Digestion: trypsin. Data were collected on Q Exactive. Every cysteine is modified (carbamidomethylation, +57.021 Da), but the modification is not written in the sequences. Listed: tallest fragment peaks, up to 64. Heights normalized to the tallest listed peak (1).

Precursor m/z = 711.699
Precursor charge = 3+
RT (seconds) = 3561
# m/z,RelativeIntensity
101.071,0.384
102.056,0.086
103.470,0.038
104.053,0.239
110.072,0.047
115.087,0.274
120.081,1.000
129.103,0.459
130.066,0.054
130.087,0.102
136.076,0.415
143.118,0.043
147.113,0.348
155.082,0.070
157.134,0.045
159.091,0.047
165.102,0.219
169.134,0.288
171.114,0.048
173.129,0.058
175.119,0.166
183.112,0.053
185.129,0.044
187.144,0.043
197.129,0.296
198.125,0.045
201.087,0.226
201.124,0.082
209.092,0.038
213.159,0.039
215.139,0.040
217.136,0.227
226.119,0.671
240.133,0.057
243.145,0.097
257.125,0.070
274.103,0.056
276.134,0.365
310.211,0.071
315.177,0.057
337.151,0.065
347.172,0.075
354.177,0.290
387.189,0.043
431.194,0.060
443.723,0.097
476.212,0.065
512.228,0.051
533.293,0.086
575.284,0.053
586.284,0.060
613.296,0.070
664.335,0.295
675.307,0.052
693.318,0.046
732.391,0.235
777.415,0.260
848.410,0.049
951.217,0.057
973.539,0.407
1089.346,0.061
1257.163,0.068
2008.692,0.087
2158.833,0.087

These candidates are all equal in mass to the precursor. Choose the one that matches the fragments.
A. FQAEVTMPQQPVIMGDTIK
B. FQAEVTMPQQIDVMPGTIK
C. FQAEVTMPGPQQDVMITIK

A; FQAEVTMPQQPVIMGDTIK. In terms of matched b and y ions, the counts are 9 for A, 6 for B and 5 for C.

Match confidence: near certain, 99%
Annotation:
immonium Q 101.071
immonium E 102.056
immonium M 104.053
immonium F 120.081
y1-H2O 129.103
y1-NH3 130.087
y1 147.113
int. GDT 274.103
b2 276.134
int. PVI 310.211
b3 347.172
int. PQQ 354.177
int. GDTI 387.189
b4 476.212
y5 533.293
b5 575.284
y6 664.335
y7 777.415
y9 973.539